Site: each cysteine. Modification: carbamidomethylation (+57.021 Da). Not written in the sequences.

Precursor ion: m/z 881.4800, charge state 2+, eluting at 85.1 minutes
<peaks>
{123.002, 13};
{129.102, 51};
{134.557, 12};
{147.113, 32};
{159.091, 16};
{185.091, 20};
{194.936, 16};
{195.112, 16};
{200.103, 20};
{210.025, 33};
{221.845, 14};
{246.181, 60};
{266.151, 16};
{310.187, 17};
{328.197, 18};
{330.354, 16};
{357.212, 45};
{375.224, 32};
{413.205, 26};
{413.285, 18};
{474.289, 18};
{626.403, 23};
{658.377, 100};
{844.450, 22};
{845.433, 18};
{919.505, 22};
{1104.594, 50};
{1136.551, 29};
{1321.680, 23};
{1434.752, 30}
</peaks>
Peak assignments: 147.113 y1 +K, 246.181 y2 +V, 375.224 y3 +E, 474.289 y4 +V, 658.377 y6 +PS, 844.450 y7 +W, 1136.551 y9 +EY, 1321.680 y11 +GK, 1434.752 y12 +L, 328.197 b3 +KAQ, 626.403 b6 +LGK, 1104.594 b9 +EYW, 129.102 y1-H2O, 357.212 y3-H2O, 310.187 b3-H2O, 185.091 int PS, 200.103 int AQ, 413.205 int PSVE, 159.091 imm W
Sequences that fit:
  KAQLGKEYWPSVEVK (firm)
Modified residues: none; Chemical formula: C82H128N20O23; Calculated mass: 1760.9461 Da; Share of listed intensity explained: 76%; From protein: Uncharacterized protein (LtaPh_2706400, A0A640KK59); Position in protein: 792-806; Taxon: Leishmania tarentolae; Measured neutral mass: 1760.945 Da; Order not shown by the fragments: K1-Q3, G5-K6, E7-Y8, P10-S11

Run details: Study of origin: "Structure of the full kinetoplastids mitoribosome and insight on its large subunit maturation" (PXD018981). Species in the dataset: Leishmania tarentolae and Trypanosoma cruzi cruzi. Digested with trypsin. Source instrument: Q Exactive.